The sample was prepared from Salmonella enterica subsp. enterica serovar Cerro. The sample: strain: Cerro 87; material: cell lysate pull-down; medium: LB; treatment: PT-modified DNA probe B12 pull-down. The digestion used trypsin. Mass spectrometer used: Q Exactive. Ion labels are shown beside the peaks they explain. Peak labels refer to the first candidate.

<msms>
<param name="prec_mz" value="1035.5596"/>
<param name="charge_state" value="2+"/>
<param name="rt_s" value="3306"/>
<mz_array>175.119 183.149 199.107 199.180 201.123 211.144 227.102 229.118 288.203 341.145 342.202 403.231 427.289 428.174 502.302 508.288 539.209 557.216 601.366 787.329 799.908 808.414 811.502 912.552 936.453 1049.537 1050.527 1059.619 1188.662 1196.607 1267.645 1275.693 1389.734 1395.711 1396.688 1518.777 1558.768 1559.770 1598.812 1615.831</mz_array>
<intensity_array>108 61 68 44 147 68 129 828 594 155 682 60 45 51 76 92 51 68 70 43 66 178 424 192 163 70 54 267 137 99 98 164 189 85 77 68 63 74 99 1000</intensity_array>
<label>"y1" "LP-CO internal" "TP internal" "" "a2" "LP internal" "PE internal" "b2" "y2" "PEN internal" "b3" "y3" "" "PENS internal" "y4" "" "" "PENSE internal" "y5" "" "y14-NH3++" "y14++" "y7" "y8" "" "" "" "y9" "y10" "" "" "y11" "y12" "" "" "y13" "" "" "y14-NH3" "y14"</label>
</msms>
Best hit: VELLPENSEFTPIVVDLR - 0.99
Formula: C94H152N22O30
Calculated monoisotopic mass: 2069.1045 Da
Intensity explained: 85%
Bonds covered: 15 of 17
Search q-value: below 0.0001
Observed mass: 2069.105 Da
Residues the ladder does not order: V1-E2, P12-I13